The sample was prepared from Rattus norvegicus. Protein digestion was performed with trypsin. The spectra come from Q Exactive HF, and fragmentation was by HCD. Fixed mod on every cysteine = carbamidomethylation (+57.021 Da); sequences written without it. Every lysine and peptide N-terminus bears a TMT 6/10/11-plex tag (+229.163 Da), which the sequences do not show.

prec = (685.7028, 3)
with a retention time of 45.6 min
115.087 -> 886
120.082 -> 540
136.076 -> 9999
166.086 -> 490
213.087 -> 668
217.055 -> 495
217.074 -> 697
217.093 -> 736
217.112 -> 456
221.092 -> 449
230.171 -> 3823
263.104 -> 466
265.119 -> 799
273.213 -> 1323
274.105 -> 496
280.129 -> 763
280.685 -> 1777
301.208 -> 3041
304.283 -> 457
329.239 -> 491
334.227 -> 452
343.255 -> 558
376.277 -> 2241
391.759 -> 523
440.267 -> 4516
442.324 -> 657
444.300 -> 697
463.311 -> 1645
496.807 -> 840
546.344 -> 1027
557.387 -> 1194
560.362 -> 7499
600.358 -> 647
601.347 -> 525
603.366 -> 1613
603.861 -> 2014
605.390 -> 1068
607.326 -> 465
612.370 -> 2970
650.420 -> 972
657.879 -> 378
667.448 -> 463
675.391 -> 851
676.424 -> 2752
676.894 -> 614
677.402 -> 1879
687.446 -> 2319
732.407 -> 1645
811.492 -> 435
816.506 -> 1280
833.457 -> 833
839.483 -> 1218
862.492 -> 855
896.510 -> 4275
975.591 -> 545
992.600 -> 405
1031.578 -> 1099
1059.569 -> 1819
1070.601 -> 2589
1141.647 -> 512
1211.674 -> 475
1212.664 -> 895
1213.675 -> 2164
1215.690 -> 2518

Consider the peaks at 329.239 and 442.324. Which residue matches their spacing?
gap=113.085; residue=leucine or isoleucine (L/I); residue mass=113.084

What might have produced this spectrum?
VLYAYGYYTGDPSK, almost certain

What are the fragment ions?
376.277,y(1)+
463.311,y(2)+
560.362,y(3)+
280.685,y(3)++
675.391,y(4)+
732.407,y(5)+
833.457,y(6)+
329.239,b(1)+
442.324,b(2)+
605.390,b(3)+
676.424,b(4)+
839.483,b(5)+
896.510,b(6)+
1059.569,b(7)+
811.492,a(5)+
1031.578,a(7)+
213.087,internal-DP
221.092,internal-YG
265.119,internal-YT
274.105,internal-TGD
136.076,imm(Y)
230.171,cleaved tag

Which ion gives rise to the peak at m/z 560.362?
Ion: y(3)+. m/z: 560.362. Corresponds to the last 3 residues (PSK), charge 1+.

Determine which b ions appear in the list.
b1, b2, b3, b4, b5, b6 and b7.